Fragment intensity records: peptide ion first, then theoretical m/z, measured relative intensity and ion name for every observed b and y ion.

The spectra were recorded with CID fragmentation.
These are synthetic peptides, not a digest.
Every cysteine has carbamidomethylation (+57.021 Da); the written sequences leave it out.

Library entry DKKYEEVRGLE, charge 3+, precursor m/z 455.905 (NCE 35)
148.060=314 y1
186.616=1 b3++
237.637=2 y4++
244.129=62 b2
261.145=33 y2
268.147=22 b4++
287.171=50 y5++
318.166=26 y3
332.669=43 b5++
351.693=18 y6++
372.224=38 b3
416.214=7 y7++
446.724=49 b7++
474.267=291 y4
497.746=46 y8++
524.775=127 b8++
535.287=78 b4
553.285=237 b9++
561.793=462 y9++
573.336=421 y5
609.828=999 b10++
625.841=123 y10++
664.330=26 b5
702.378=317 y6
793.373=23 b6
831.421=40 y7
892.441=3 b7
994.484=39 y8
1048.542=1 b8
1105.564=2 b9
1122.579=1 y9

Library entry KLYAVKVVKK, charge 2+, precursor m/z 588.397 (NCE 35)
242.186=88 b2
275.208=75 y2
288.181=103 b5++
301.223=16 y5++
350.758=53 y6++
352.229=8 b6++
374.276=59 y3
386.276=57 y7++
401.763=40 b7++
405.250=44 b3
451.297=72 b8++
473.345=112 y4
476.287=65 b4
515.345=840 b9++
524.350=999 y9++
575.355=291 b5
601.440=91 y5
700.508=146 y6
703.450=135 b6
771.545=178 y7
802.519=161 b7
901.587=313 b8
934.608=477 y8
1029.682=282 b9
1047.693=299 y9

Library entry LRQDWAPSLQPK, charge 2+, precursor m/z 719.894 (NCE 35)
244.166=200 y2
270.192=24 b2
335.200=1 y6++
372.224=21 y3
385.701=6 b6++
398.251=25 b3
434.227=7 b7++
463.758=6 y8++
477.743=13 b8++
485.308=22 y4
513.278=361 b4
521.272=4 y9++
534.285=29 b9++
572.340=26 y5
585.301=13 y10++
598.315=30 b10++
646.841=31 b11++
663.352=28 y11++
669.393=254 y6
699.357=134 b5
740.430=64 y7
770.394=369 b6
867.447=17 b7
926.509=305 y8
954.479=60 b8
1041.536=31 y9
1067.563=197 b9
1169.595=41 y10
1195.622=999 b10
1292.675=8 b11

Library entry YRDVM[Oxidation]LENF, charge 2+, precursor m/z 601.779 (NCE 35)
166.086=1 y1
267.637=5 b4++
280.129=418 y2
320.172=55 b2
341.155=7 b5++
397.697=30 b6++
409.172=99 y3
435.199=13 b3
462.218=208 b7++
519.240=837 b8++
522.256=169 y4
534.267=156 b4
669.291=78 y5
681.302=329 b5
768.360=9 y6
794.387=394 b6
883.387=50 y7
923.429=999 b7
1037.472=191 b8
1039.488=65 y8

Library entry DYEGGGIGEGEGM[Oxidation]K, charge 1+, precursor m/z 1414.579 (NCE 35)
408.140=1 b3
465.162=7 b4
480.212=13 y4
522.183=6 b5
537.234=174 y5
579.205=20 b6
666.276=31 y6
692.289=61 b7
723.298=281 y7
749.310=15 b8
836.382=61 y8
878.353=74 b9
893.403=70 y9
935.374=21 b10
950.425=86 y10
1007.446=539 y11
1064.417=193 b11
1121.438=63 b12
1136.489=124 y12
1268.474=72 b13
1299.552=999 y13

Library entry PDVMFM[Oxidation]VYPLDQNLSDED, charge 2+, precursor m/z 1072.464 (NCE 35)
312.155=3 b3
378.114=6 y3
443.196=23 b4
465.146=11 y4
578.230=12 y5
590.264=15 b5
692.273=16 y6
737.300=24 b6
820.332=61 y7
836.368=284 b7
935.359=123 y8
999.431=850 b8
1048.443=8 y9
1096.484=10 b9
1145.496=999 y10
1209.568=107 b10
1308.559=335 y11
1324.595=59 b11
1407.627=67 y12
1452.654=10 b12
1554.663=40 y13
1566.697=4 b13
1679.781=37 b14
1701.731=7 y14
1766.813=6 b15
1832.772=5 y15
1881.840=15 b16

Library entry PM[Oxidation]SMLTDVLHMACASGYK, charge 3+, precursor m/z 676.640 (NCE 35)
245.095=109 b2
263.137=81 y5++
310.176=50 y2
332.127=76 b3
343.152=19 y6++
367.198=47 y3
444.191=34 y8++
454.230=60 y4
463.168=77 b4
512.721=290 y9++
525.267=51 y5
569.263=119 y10++
571.273=406 b10++
576.252=147 b5
618.797=413 y11++
636.793=218 b11++
672.311=4 b12++
685.297=107 y6
726.834=170 y13++
752.327=50 b13++
756.334=338 y7
783.376=212 y14++
787.845=54 b14++
792.327=206 b7
831.361=40 b15++
848.896=128 y15++
859.872=55 b16++
887.375=389 y8
891.395=174 b8
892.412=999 y16++
941.404=93 b17++
965.930=144 y17++
1004.479=126 b9
1024.434=201 y9
1137.518=45 y10
1141.538=92 b10
1236.586=14 y11
1272.578=1 b11
1343.616=4 b12
1351.613=8 y12
1718.737=2 b16

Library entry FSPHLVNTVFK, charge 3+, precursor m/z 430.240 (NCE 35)
147.113=40 y1
197.128=5 y3++
235.108=999 b2
235.113=999 b4++
247.652=11 y4++
291.655=80 b5++
294.181=76 y2
304.674=25 y5++
332.160=81 b3
341.190=97 b6++
354.208=15 y6++
393.250=58 y3
398.211=27 b7++
410.750=152 y7++
448.735=21 b8++
469.219=110 b4
494.297=98 y4
498.269=14 b9++
527.806=18 y9++
571.322=634 y10++
571.803=562 b10++
582.303=41 b5
608.340=367 y5
681.372=33 b6
707.409=173 y6
795.415=6 b7
820.493=154 y7
896.462=10 b8
957.552=14 y8
995.531=10 b9

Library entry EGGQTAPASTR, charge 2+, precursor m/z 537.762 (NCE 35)
175.119=70 y1
187.071=40 b2
244.093=17 b3
266.148=2 y5++
276.167=35 y2
352.190=18 y7++
363.199=4 y3
372.151=5 b4
416.220=41 y8++
434.236=6 y4
444.730=65 y9++
473.199=989 b5
473.241=989 y10++
531.289=35 y5
544.236=1 b6
602.326=999 y6
703.373=20 y7
712.326=19 b8
799.358=110 b9
831.432=9 y8
888.453=44 y9
900.406=94 b10
945.475=51 y10

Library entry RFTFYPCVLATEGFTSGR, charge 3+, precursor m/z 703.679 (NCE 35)
232.140=147 y2
284.148=16 y5++
304.177=8 b2
312.659=3 y6++
319.172=242 y3
358.182=18 b5++
377.180=17 y7++
405.224=12 b3
406.708=12 b6++
420.220=345 y4
427.704=42 y8++
463.222=53 y9++
486.723=55 b7++
519.764=115 y10++
536.258=386 b8++
552.293=42 b4
567.289=339 y5
569.299=17 y11++
592.800=519 b9++
624.310=999 y6
628.318=903 b10++
649.314=19 y12++
678.842=279 b11++
697.840=154 y13++
715.356=250 b5
743.363=538 b12++
753.353=334 y7
771.874=508 b13++
779.372=10 y14++
812.409=6 b6
845.408=590 b14++
854.400=394 y8
895.932=495 b15++
903.430=6 y16++
925.437=234 y9
939.448=731 b16++
967.959=111 b17++
972.440=72 b7
1038.521=105 y10
1071.508=208 b8
1137.590=6 y11
1184.592=94 b9
1255.629=86 b10
1297.620=7 y12
1356.677=14 b11
1394.673=8 y13
1485.719=3 b12

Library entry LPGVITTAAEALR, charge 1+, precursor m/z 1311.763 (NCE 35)
367.234=5 b4
480.318=13 b5
488.283=7 y4
559.320=14 y5
581.366=3 b6
630.357=42 y6
682.413=18 b7
731.405=42 y7
753.451=48 b8
824.488=16 b9
832.452=19 y8
945.536=24 y9
953.530=33 b10
1024.567=97 b11
1044.605=28 y10
1101.626=999 y11
1137.651=52 b12
1198.679=25 y12